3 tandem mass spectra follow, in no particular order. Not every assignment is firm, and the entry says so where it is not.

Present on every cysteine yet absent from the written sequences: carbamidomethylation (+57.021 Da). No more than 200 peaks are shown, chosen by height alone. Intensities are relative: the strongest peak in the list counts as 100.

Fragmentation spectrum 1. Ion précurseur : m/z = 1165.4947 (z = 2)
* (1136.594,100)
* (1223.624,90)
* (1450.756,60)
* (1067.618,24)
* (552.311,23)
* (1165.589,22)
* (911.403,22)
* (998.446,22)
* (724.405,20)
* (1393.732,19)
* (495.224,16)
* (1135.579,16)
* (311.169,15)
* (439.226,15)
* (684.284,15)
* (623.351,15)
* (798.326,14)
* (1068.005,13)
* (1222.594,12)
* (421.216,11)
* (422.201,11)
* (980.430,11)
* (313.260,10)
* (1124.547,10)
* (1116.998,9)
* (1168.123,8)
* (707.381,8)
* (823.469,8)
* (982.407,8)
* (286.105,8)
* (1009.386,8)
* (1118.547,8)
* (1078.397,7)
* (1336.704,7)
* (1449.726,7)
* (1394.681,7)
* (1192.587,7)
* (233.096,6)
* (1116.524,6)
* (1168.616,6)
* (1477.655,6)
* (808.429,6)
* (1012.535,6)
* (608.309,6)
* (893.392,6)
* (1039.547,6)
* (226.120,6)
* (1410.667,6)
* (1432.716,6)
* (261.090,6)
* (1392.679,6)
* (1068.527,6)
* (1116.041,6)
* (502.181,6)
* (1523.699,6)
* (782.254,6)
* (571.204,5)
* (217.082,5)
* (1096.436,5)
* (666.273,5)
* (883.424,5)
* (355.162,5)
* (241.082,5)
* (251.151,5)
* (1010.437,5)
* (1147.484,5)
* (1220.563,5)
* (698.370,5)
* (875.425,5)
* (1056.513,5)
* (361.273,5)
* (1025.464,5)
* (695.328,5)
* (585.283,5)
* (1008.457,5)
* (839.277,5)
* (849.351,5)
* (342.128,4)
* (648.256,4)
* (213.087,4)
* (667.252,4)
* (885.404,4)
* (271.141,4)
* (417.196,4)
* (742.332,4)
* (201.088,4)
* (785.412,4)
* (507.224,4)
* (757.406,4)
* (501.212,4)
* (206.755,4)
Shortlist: {"SES[Phospho]TDS[Phospho]LGGLSPSEVTAIQCK[Label:2H(4)]": 0.60, "SEST[Phospho]DS[Phospho]LGGLSPSEVTAIQCK[Label:2H(4)]": 0.25, "SES[Phospho]T[Phospho]DSLGGLSPSEVTAIQCK[Label:2H(4)]": 0.05, "S[Phospho]ESTDS[Phospho]LGGLSPSEVTAIQCK[Label:2H(4)]": 0.05}
These differ only in where the modification sits.
Organism: Homo sapiens | Measured neutral mass: 2328.975 Da
Peak labels for the first candidate:
1136.594	y10
1223.624	y11
1450.756	y14
552.311	y4
724.405	y6
1393.732	y13
311.169	y2
439.226	y3
623.351	y5
421.216	y3-H2O
422.201	y3-NH3
707.381	y6-NH3
823.469	y7
286.105	b3-H3PO4
1009.386	b10-H3PO4
1336.704	y12
1116.524	precursor-H3PO4(2+)
1039.547	y9
502.181	b5-H3PO4
782.254	b7-H3PO4
217.082	b2
1096.436	b11-H3PO4
1008.457	y19-H3PO4(2+)
839.277	b8-H3PO4
417.196	int SEVT

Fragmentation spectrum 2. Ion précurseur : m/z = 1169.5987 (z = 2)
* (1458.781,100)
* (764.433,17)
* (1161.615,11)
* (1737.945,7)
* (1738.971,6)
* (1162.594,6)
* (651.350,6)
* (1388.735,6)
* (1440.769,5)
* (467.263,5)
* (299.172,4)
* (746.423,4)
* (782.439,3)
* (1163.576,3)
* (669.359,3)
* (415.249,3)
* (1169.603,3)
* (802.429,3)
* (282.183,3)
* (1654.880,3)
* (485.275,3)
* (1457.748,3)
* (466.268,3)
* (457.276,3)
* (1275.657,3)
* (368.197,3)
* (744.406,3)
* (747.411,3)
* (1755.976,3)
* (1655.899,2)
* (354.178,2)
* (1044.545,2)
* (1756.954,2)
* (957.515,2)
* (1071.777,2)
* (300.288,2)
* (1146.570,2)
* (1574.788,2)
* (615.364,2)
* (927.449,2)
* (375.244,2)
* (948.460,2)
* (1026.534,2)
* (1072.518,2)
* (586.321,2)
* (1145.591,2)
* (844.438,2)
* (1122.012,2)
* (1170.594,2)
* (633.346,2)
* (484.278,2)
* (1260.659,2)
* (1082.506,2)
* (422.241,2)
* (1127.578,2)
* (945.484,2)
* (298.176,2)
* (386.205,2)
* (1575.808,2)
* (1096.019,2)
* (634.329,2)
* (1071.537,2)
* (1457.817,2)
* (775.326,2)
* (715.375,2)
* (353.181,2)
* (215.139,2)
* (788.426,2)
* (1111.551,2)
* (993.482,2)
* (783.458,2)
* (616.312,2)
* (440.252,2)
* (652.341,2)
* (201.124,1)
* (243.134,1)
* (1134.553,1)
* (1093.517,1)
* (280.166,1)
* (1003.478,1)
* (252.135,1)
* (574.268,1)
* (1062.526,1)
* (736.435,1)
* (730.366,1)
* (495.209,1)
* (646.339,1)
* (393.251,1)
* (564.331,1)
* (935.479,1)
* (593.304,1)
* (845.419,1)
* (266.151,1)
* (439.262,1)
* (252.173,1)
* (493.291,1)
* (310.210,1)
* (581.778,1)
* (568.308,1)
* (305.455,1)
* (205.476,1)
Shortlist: {"LGQSVTT[Phospho]IPTVGFNVETVTYK[Label:2H(4)]": 0.95, "LGQSVT[Phospho]TIPTVGFNVETVTYK[Label:2H(4)]": 0.05}
These differ only in where the modification sits.
Monoisotopic mass: 2337.1807 Da | Organism: Homo sapiens | Measured neutral mass: 2337.183 Da | Residues whose order the peaks leave open: L1-Q3, T7-I8, P9-T10, G12-F13, N14-V15, T17-V18, T19-K21
Peak labels for the first candidate:
1458.781	y13
1161.615	y10
1440.769	y13-H2O
467.263	b5-H2O
299.172	b3
782.439	b8-H3PO4
669.359	b7-H3PO4
415.249	y3
1169.603	precursor(2+)
1654.880	y15-H3PO4
485.275	b5
457.276	a5
368.197	b4-H2O
744.406	y6
1755.976	y16-H3PO4
957.515	y8
615.364	y5
927.449	y16(2+)
586.321	b6
1260.659	y11
298.176	int PTV
386.205	b4
616.312	int PTVGFN
201.124	int VT
280.166	int PTV-H2O
568.308	b6-H2O

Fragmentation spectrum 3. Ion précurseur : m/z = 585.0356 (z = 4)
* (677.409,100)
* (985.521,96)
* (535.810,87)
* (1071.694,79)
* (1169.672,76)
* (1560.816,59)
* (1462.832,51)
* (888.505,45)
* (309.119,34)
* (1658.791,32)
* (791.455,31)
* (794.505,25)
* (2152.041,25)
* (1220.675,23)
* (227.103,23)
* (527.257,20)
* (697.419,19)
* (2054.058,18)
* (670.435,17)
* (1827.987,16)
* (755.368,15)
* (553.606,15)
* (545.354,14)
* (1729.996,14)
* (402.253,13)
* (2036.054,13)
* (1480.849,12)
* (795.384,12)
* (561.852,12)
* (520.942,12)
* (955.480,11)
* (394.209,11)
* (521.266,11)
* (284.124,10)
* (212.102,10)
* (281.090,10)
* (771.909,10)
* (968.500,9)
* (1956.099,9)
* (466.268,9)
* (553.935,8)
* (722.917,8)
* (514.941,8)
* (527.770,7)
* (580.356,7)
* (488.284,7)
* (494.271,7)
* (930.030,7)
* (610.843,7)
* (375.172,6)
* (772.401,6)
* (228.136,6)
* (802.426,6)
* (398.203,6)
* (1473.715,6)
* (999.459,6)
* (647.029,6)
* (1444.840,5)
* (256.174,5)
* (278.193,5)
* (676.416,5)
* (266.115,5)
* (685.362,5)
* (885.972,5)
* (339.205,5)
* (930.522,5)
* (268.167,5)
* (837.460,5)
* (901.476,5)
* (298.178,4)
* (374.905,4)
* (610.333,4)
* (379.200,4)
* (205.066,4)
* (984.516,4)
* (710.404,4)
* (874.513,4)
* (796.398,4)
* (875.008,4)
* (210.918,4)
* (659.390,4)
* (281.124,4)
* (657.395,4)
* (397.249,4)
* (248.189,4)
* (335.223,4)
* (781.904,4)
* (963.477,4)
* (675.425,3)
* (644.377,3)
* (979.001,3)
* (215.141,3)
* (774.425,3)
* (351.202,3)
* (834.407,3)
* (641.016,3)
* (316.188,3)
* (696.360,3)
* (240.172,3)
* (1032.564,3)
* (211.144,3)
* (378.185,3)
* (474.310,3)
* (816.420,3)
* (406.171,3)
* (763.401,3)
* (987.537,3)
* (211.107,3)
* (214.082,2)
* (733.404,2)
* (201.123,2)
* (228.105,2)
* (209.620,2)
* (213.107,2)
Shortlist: {"GQPEGPLPSSS[Phospho]PR[Label:13C(6)]S[Phospho]PSGLR[Label:13C(6)]PR[Label:13C(6)]": 0.55, "GQPEGPLPS[Phospho]SSPR[Label:13C(6)]S[Phospho]PSGLR[Label:13C(6)]PR[Label:13C(6)]": 0.15, "GQPEGPLPSS[Phospho]SPR[Label:13C(6)]S[Phospho]PSGLR[Label:13C(6)]PR[Label:13C(6)]": 0.10}
These differ only in where the modification sits.
Measured neutral mass: 2336.113 Da
Peak labels for the first candidate:
1560.816	y14-H3PO4
1658.791	y14
794.505	y7
2152.041	y19
1220.675	y10
2054.058	y19-H3PO4
1827.987	y17-H3PO4
553.606	y14(3+)
561.852	y10-H3PO4(2+)
553.935	y14(3+)+i
610.843	y10(2+)
278.193	y2
266.115	b3-NH3
885.972	y16-H3PO4(2+)
837.460	y15-H3PO4(2+)
963.477	y17(2+)
979.001	y18-H3PO4(2+)

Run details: Origin (species): Homo sapiens. Enzyme used for proteolysis: trypsin. Run on Q Exactive HF-X. The peak lists were processed by MaxQuant, which moves fragments of known charge to their 1+ m/z.